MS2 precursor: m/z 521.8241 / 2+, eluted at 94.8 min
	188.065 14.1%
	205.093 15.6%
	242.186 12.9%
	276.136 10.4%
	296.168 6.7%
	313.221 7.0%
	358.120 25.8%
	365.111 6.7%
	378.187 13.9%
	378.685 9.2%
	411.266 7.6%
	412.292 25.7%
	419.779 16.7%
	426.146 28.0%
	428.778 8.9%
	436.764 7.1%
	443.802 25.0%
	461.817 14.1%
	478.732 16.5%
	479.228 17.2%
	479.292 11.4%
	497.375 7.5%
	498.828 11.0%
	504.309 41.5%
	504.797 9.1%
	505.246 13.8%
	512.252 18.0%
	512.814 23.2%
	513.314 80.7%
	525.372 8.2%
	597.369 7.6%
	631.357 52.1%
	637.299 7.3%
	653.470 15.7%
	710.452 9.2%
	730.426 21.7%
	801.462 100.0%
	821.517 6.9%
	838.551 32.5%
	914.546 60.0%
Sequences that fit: {"KLAVIKNAW": 0.99}
Monoisotopic mass: 1041.6335 Da
Mass error: +0.1 ppm
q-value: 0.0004
Taxon: Homo sapiens
Peak identities: y(2) (276.136), y(5) (631.357), y(6) (730.426), y(7) (801.462), y(8) (914.546), b(2) (242.186), b(3) (313.221), b(4) (412.292), b(5) (525.372), b(6) (653.470), b(8) (838.551), b(8)(2+) (419.779), b(8)-17 (821.517), b(8)-17(2+) (411.266), prec-18(2+) (512.814), prec-17(2+) (513.314)

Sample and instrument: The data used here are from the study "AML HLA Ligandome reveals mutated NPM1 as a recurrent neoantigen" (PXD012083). In terms of species, the sample is from Homo sapiens. Experimental condition: material: peripheral blood mononuclear cells; clinical group: acute myeloid leukemia; extract: HLA-bound peptides (immunoprecipitation). The spectra come from peptides that were not subjected to protease digestion. Tandem mass spectra were obtained by CID.